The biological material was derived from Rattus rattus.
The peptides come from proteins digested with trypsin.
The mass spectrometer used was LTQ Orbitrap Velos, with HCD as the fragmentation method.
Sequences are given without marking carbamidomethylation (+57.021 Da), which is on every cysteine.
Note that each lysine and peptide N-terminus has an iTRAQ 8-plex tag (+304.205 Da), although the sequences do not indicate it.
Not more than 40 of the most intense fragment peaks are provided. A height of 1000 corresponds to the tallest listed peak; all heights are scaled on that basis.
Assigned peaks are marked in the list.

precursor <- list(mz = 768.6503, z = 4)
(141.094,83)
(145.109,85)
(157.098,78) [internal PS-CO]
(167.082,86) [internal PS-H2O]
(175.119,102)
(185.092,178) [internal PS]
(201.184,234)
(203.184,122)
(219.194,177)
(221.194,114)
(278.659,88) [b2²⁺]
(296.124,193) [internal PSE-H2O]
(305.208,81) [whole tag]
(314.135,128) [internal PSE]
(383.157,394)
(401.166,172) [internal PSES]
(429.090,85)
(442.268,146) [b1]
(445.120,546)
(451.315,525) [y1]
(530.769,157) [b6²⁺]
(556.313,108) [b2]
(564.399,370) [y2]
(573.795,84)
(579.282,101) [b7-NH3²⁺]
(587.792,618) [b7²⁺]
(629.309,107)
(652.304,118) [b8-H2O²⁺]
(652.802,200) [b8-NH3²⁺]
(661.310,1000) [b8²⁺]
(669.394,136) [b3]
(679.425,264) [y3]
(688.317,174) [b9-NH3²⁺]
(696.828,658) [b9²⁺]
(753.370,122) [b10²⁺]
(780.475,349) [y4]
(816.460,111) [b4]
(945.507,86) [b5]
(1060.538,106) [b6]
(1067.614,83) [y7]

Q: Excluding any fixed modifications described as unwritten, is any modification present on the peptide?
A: Yes. Reportable: oxidation on M8.

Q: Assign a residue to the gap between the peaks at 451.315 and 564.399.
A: It works out to 113.084, which fits leucine or isoleucine (L/I) (residue mass 113.084).

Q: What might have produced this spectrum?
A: HNLFEDNM[+15.9949]ALPSESVSSLTDLK [almost certain]

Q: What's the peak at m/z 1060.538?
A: At m/z 1060.538 the ion is b6, which denotes the first 6 residues (HNLFED), charge 1+.

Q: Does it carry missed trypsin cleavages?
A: Missed sites: 0.